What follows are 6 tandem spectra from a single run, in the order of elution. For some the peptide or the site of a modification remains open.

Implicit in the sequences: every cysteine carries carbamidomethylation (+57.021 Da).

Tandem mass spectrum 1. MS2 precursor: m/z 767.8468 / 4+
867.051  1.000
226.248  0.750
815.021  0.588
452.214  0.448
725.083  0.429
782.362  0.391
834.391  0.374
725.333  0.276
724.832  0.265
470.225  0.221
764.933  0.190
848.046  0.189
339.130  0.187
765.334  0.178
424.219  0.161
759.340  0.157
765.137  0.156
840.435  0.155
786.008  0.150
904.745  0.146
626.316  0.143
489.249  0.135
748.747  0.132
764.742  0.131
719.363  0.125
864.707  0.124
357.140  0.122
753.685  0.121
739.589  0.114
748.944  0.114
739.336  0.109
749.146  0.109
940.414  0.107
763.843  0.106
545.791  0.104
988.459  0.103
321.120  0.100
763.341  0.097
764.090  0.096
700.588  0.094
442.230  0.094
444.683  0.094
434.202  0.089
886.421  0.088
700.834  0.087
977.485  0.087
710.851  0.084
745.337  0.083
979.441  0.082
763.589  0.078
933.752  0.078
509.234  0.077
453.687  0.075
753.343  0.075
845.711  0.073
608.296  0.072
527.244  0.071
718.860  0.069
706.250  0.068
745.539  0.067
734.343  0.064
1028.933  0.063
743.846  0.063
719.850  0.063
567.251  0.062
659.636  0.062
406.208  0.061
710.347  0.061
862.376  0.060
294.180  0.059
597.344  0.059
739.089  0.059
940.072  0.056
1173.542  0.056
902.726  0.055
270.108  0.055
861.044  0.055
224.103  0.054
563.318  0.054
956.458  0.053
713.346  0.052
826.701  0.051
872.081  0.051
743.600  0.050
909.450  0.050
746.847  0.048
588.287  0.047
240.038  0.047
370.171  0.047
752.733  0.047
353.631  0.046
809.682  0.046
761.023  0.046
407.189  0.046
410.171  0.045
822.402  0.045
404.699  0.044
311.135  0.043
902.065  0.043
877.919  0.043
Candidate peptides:
#1 DGPSLGVSGGS[Phospho]VGM[Oxidation]GASHEAEIHGADVSVHR, 80%
#2 DGPSLGVS[Phospho]GGSVGM[Oxidation]GASHEAEIHGADVSVHR, 5%
These differ only in where the modification sits.
Precursor neutral mass: 3067.358 Da
Ions assigned (best match):
* 270.108 = b3
* 339.130 = b4-H2O
* 357.140 = b4
* 442.230 = a5
* 452.214 = b5-H2O
* 470.225 = b5
* 489.249 = y9++
* 509.234 = b6-H2O
* 527.244 = b6
* 545.791 = y10++
* 597.344 = y5
* 608.296 = b7-H2O
* 626.316 = b7
* 710.347 = y13++
* 710.851 = y13++ iso1
* 713.346 = b8
* 724.832 = y29++++
* 725.083 = y29++++ iso1
* 725.333 = y29++++ iso2
* 739.089 = y30++++
* 739.336 = y30++++ iso1
* 739.589 = y30++++ iso2
* 763.341 = precursor-H2O++++
* 763.589 = precursor-NH3++++
* 763.843 = precursor-NH3++++ iso1
* 764.090 = precursor-NH3++++ iso2
* 786.008 = y23+++
* 815.021 = y24+++
* 822.402 = y15++
* 840.435 = y8
* 848.046 = y25+++
* 867.051 = y26+++
* 877.919 = y17-NH3++
* 886.421 = y17++
* 904.745 = y27+++
* 933.752 = y28+++
* 956.458 = y19-CH4SO++
* 977.485 = y9
* 979.441 = y19-H2O++
* 988.459 = y19++

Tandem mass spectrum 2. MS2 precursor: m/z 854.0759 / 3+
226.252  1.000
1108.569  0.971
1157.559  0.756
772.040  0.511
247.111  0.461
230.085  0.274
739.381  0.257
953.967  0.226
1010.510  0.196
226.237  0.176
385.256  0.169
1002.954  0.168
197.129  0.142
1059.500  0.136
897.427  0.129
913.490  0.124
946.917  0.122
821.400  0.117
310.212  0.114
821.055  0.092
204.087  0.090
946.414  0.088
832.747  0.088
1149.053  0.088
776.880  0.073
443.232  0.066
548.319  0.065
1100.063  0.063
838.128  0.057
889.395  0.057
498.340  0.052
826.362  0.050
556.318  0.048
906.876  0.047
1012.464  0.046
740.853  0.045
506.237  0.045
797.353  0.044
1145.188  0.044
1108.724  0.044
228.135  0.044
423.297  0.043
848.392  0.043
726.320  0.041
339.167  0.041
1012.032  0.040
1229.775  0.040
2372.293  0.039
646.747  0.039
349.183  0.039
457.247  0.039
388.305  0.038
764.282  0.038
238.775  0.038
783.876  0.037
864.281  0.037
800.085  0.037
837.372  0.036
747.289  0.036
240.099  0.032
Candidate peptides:
#1 VM[Oxidation]PVILNQASTTYDERPLS[Phospho]SSR, 75%
#2 VM[Oxidation]PVILNQASTTYDERPLSS[Phospho]SR, 5%
#3 VM[Oxidation]PVILNQASTTYDERPLSSS[Phospho]R, 5%
These differ only in where the modification sits.
Precursor neutral mass: 2559.206 Da
Ions assigned (best match):
* 197.129 = int. PV
* 228.135 = int. LN
* 247.111 = b2
* 310.212 = int. PVI
* 349.183 = y3
* 423.297 = int. PVIL
* 443.232 = b4
* 457.247 = y8-H3PO4++
* 506.237 = y8++
* 556.318 = b5
* 726.320 = y6
* 740.853 = y13-H3PO4++
* 772.040 = y20+++
* 821.055 = y21+++
* 832.747 = precursor-CH4SO+++
* 848.392 = precursor-NH3+++
* 889.395 = y15++
* 897.427 = y16-H3PO4++
* 913.490 = y8-H3PO4
* 946.414 = y16++
* 946.917 = y16++ iso1
* 953.967 = y17-H3PO4++
* 1002.954 = y17++
* 1010.510 = y18-H3PO4++
* 1059.500 = y18++
* 1108.569 = y20-H3PO4++
* 1149.053 = y20-NH3++
* 1157.559 = y20++

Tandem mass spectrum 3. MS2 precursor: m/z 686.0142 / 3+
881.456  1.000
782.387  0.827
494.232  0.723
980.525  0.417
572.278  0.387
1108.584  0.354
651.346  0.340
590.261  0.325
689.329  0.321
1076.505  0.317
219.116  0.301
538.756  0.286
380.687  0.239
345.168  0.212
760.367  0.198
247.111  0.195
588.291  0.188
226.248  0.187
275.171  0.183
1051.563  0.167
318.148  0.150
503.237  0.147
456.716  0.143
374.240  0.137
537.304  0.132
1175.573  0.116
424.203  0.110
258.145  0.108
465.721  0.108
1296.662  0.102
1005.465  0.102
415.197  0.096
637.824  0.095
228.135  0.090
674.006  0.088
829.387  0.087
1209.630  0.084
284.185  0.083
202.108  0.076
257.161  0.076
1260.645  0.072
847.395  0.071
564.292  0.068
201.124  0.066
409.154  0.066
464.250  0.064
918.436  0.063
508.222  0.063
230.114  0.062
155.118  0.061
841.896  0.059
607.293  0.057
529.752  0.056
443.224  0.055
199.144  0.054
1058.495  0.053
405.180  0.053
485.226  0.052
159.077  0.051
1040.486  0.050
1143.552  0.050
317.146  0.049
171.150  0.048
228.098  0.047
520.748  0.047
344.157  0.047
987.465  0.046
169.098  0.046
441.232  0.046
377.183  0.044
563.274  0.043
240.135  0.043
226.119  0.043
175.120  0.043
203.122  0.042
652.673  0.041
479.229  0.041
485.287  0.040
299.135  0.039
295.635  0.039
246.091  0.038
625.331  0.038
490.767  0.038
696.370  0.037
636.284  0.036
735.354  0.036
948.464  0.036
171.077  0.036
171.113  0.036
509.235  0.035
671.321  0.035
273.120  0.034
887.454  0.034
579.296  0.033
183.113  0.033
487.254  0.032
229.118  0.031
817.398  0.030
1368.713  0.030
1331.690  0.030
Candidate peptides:
#1 M[Oxidation]VASGQVASTGAVVMNYVQK, 99%
Precursor mass error: +3.8 ppm
Precursor neutral mass: 2055.021 Da
Ions assigned:
* 159.077 = int. AS
* 171.113 = int. VA
* 171.150 = int. VV-CO
* 183.113 = b2-CH4SO
* 199.144 = int. VV
* 219.116 = a2
* 228.135 = int. QV
* 230.114 = int. TGA
* 246.091 = int. MN
* 247.111 = b2
* 257.161 = y2-H2O
* 258.145 = y2-NH3
* 273.120 = int. SGQ
* 275.171 = y2
* 317.146 = int. ASTG
* 318.148 = b3
* 344.157 = int. ASGQ
* 374.240 = y3
* 377.183 = a4
* 405.180 = b4
* 409.154 = int. MNY
* 441.232 = y7++
* 490.767 = y8++
* 508.222 = int. VMNY
* 537.304 = y4
* 590.261 = b6
* 625.331 = b7-CH4SO
* 651.346 = y5
* 671.321 = b7-H2O
* 689.329 = b7
* 696.370 = b8-CH4SO
* 760.367 = b8
* 782.387 = y6
* 829.387 = b9-H2O
* 847.395 = b9
* 881.456 = y7
* 980.525 = y8
* 987.465 = b11-H2O
* 1005.465 = b11
* 1051.563 = y9
* 1058.495 = b12-H2O
* 1076.505 = b12
* 1108.584 = y10
* 1175.573 = b13
* 1209.630 = y11
* 1296.662 = y12

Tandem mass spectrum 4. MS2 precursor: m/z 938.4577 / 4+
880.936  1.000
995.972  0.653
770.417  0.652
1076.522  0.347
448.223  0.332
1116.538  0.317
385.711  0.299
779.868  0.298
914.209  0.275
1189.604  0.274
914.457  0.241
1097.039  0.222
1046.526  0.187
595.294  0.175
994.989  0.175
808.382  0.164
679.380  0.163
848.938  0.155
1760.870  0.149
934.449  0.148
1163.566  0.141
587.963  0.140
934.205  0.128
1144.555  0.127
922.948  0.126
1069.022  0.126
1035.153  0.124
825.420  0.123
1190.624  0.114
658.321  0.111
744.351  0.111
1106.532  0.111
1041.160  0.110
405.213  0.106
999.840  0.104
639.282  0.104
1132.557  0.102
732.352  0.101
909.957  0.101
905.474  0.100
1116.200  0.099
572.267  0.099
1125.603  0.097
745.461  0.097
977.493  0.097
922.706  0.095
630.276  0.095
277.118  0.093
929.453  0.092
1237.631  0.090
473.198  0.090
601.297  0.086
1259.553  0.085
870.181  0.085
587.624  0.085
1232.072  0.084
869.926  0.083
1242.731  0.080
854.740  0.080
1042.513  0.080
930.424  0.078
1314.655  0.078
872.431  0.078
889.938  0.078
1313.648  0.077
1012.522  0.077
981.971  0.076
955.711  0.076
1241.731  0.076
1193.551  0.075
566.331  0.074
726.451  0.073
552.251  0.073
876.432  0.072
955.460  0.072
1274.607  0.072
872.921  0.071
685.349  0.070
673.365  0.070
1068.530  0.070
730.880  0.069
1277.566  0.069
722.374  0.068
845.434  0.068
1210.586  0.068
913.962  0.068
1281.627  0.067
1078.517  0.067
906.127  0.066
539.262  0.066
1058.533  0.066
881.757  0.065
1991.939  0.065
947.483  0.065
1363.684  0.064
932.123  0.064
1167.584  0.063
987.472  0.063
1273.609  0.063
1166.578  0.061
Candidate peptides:
#1 FEKPSS[Phospho]PIHSSPLAGFDIPSSSNVLGSSIHFPM[Oxidation]GK, 75%
#2 FEKPS[Phospho]SPIHSSPLAGFDIPSSSNVLGSSIHFPM[Oxidation]GK, 20%
These differ only in where the modification sits.
Precursor neutral mass: 3749.802 Da
Ions assigned (best match):
* 277.118 = b2
* 405.213 = b3
* 448.223 = y4
* 473.198 = int. PSSSN
* 539.262 = b15+++
* 552.251 = b9++
* 572.267 = b5-NH3
* 587.624 = y17+++
* 587.963 = y17+++ iso1
* 595.294 = y5
* 601.297 = int. PLAGFD
* 630.276 = b11-H2O++
* 639.282 = b11++
* 658.321 = b6-H3PO4
* 730.880 = b14-H3PO4++
* 732.352 = y6
* 744.351 = b13++
* 779.868 = b14++
* 808.382 = b15++
* 825.420 = y24+++
* 845.434 = y7
* 848.938 = y17-CH4SO++
* 854.740 = b24+++
* 872.431 = y17-NH3++
* 872.921 = b16-H2O++
* 880.936 = y17++
* 913.962 = precursor-H3PO4++++
* 914.209 = precursor-H3PO4++++ iso1
* 914.457 = y8-H2O
* 930.424 = b17-H2O++
* 934.205 = precursor-NH3++++
* 934.449 = precursor-NH3++++ iso1
* 994.989 = y19++
* 995.972 = b18++
* 1012.522 = y10-CH4SO
* 1068.530 = y20++
* 1076.522 = y10
* 1097.039 = y21++
* 1116.200 = y32+++
* 1116.538 = y32+++ iso1
* 1125.603 = y11-CH4SO
* 1132.557 = y22++
* 1189.604 = y11
* 1232.072 = b23++
* 1237.631 = y24++
* 1259.553 = b11-H2O
* 1277.566 = b11
* 1760.870 = y17

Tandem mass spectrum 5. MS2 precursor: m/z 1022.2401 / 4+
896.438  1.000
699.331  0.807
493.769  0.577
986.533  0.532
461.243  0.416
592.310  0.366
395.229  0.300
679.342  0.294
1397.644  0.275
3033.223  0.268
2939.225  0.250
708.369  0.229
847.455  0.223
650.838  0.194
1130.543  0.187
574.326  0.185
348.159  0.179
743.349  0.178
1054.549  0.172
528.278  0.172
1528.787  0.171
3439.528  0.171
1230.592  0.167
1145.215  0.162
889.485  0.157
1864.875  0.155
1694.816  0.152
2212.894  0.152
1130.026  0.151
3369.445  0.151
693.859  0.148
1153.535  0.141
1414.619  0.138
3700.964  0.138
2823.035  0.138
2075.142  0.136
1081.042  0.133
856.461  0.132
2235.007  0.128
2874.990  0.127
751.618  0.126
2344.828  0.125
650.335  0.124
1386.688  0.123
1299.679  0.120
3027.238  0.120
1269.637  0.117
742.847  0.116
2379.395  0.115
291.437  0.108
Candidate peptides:
#1 SIM[Oxidation]IIKPPGYQGS[Phospho]SAPASPAGSTPPLSPFS[Phospho]PPLSPFSGGK, 30%
#2 SIM[Oxidation]IIKPPGYQGSSAPAS[Phospho]PAGSTPPLSPFS[Phospho]PPLSPFSGGK, 30%
#3 SIM[Oxidation]IIKPPGYQGSS[Phospho]APASPAGSTPPLSPFS[Phospho]PPLSPFSGGK, 20%
These differ only in where the modification sits.
Precursor neutral mass: 4084.931 Da
Ions assigned (best match):
* 348.159 = b3
* 395.229 = int. PPLS
* 461.243 = b4
* 493.769 = y10++
* 528.278 = y11-H3PO4++
* 574.326 = b5
* 592.310 = y6
* 650.335 = y13-H3PO4++
* 650.838 = y13-H3PO4++ iso1
* 679.342 = y7
* 693.859 = y14-H3PO4++
* 699.331 = y13++
* 742.847 = y14++
* 743.349 = y14++ iso1
* 847.455 = y17-H3PO4++
* 889.485 = y9
* 896.438 = y17++
* 986.533 = y10
* 1153.535 = y11
* 1230.592 = y25++
* 1299.679 = y13-H3PO4
* 1397.644 = y13
* 1528.787 = b15-H3PO4
* 1694.816 = y16
* 1864.875 = b18-NH3

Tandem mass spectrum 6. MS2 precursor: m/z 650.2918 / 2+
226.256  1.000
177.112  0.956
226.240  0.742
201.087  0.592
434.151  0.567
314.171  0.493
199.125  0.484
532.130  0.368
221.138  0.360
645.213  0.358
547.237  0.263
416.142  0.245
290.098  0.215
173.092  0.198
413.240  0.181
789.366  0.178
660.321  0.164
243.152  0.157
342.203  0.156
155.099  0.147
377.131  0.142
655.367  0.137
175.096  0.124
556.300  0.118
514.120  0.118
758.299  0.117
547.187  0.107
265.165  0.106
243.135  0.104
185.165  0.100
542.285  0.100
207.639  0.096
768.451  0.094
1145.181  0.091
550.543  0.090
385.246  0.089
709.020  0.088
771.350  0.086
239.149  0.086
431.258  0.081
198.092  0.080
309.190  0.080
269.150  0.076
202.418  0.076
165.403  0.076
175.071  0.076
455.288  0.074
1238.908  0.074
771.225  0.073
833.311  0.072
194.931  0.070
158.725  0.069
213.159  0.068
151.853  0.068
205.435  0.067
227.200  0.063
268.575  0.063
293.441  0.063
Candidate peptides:
#1 AELVELLGSDSS[Phospho], 75%
#2 AELVELLGSDS[Phospho]S, 15%
#3 AELVELLGS[Phospho]DSS, 5%
These differ only in where the modification sits.
Precursor neutral mass: 1298.569 Da
Ions assigned (best match):
* 173.092 = a2
* 175.071 = y2-H3PO4
* 201.087 = b2
* 290.098 = y3-H3PO4
* 314.171 = b3
* 342.203 = int. ELV
* 377.131 = y4-H3PO4
* 385.246 = a4
* 413.240 = b4
* 434.151 = y5-H3PO4
* 455.288 = int. LVEL
* 514.120 = y5-H2O
* 532.130 = y5
* 542.285 = b5
* 547.237 = y6-H3PO4
* 645.213 = y6
* 655.367 = b6
* 660.321 = y7-H3PO4
* 758.299 = y7
* 768.451 = b7
* 789.366 = y8-H3PO4

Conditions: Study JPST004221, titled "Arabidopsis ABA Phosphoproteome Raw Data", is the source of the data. Source species: Arabidopsis thaliana. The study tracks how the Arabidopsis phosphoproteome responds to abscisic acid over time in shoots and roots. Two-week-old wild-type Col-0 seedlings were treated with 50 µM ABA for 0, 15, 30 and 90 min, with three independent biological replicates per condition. Experimental condition: strain: Col-0; genotype: wild type; material: shoot; treatment: abscisic acid (ABA); dose: 50 µM; time: 90 min; extract: phosphopeptide enrichment (HAMMOC). The peptides result from digestion with trypsin. Which instrument and fragmentation? Q Exactive and HCD.